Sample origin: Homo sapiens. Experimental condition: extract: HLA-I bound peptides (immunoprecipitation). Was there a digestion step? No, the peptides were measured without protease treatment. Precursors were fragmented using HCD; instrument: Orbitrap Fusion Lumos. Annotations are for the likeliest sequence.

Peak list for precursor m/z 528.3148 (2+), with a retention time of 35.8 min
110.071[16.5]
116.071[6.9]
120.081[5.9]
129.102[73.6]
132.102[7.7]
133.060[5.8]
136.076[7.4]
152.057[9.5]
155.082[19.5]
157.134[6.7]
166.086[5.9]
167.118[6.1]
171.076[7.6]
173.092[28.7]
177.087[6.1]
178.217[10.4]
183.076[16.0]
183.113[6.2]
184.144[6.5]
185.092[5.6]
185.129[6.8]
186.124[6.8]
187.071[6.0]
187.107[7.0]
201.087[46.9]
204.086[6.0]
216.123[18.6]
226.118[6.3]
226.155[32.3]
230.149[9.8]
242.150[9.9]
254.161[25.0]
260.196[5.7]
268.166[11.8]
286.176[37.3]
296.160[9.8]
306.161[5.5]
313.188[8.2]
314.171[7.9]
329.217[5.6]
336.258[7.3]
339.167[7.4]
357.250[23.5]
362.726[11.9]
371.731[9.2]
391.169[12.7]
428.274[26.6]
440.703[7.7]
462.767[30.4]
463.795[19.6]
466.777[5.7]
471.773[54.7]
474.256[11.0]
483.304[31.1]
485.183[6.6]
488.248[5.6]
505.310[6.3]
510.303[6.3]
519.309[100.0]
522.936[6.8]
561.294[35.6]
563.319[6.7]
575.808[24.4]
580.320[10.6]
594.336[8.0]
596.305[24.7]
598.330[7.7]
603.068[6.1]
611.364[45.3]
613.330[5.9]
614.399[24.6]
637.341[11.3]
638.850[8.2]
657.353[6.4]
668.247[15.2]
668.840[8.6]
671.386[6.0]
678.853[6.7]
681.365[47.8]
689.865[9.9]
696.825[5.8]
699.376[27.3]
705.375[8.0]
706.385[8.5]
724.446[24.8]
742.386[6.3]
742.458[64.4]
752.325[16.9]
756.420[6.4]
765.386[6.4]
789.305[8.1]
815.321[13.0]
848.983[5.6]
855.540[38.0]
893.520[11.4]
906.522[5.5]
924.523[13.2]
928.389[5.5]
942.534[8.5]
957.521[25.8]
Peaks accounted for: y1 +I = 132.102, y2 +K = 260.196, y3 +P = 357.250, y5 +RT = 614.399, y6 +Q = 742.458, y6++ = 371.731, y7 +I = 855.540, y7++ = 428.274, y8++ +A = 463.795, b2 +EA = 201.087, b3 +I = 314.171, b5 +QR = 598.330, b6 +T = 699.376, b8 +PK = 924.523, b8++ = 462.767, y6-H2O = 724.446, y6-H2O++ = 362.726, b2-H2O = 183.076, b3-H2O = 296.160, b5-H2O = 580.320, b6-H2O = 681.365, b8-H2O = 906.522, a2 = 173.092, a3 = 286.176, a6 = 671.386, prec-H2O++ = 519.309, int. AI-CO = 157.134, int. AI = 185.129, int. PK = 226.155, int. IQ = 242.150, int. AIQ = 313.188, int. RTPK = 483.304
Leading candidate: EAIQRTPKI - firm, 99%
PTMs: none; Formula: C46H82N14O14; Share of listed intensity explained: 48%; Cleavages seen: 8 of 8; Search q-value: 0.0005; Species: Homo sapiens